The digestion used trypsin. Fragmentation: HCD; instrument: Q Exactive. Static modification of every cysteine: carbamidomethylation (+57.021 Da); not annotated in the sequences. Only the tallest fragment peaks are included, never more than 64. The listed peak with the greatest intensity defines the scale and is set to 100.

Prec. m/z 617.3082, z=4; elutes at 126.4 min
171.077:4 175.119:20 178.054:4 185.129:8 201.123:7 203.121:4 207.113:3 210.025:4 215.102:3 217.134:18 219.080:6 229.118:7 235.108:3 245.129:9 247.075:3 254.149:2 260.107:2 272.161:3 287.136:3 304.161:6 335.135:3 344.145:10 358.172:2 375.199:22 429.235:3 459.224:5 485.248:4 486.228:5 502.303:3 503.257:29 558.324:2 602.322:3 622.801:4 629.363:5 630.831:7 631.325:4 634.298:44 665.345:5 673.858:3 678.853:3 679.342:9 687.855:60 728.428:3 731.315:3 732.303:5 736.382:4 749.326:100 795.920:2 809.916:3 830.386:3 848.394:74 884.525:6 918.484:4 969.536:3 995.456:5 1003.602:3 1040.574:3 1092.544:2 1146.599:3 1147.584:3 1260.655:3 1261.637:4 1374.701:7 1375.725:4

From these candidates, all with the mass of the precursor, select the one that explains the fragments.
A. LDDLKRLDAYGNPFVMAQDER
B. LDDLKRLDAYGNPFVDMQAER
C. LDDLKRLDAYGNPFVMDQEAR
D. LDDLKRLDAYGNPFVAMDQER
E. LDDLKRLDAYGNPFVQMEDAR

LDDLKRLDAYGNPFVDMQAER, option B.

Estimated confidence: 0.99
Identified fragments:
175.12  y1
201.12  a2
207.11  internal-AY-CO
215.10  internal-VD
217.13  internal-PF-CO
219.08  internal-DM-CO
229.12  b2
235.11  internal-AY
245.13  internal-PF
247.08  internal-DM
260.11  internal-MQ
287.14  y2-NH3
304.16  y2
335.14  internal-YGN
344.15  b3
358.17  y3-NH3
375.20  y3
459.22  internal-PFVD
485.25  y4-H2O
486.23  y4-NH3
503.26  y4
602.32  b10²⁺
630.83  b11²⁺
634.30  y5
678.85  b12-H2O²⁺
679.34  b12-NH3²⁺
687.86  b12²⁺
731.32  y6-H2O
732.30  y6-NH3
736.38  b13²⁺
749.33  y6
809.92  b14²⁺
830.39  y7-H2O
848.39  y7
969.54  b8
995.46  y8
1040.57  b9
1260.66  b11
1374.70  b12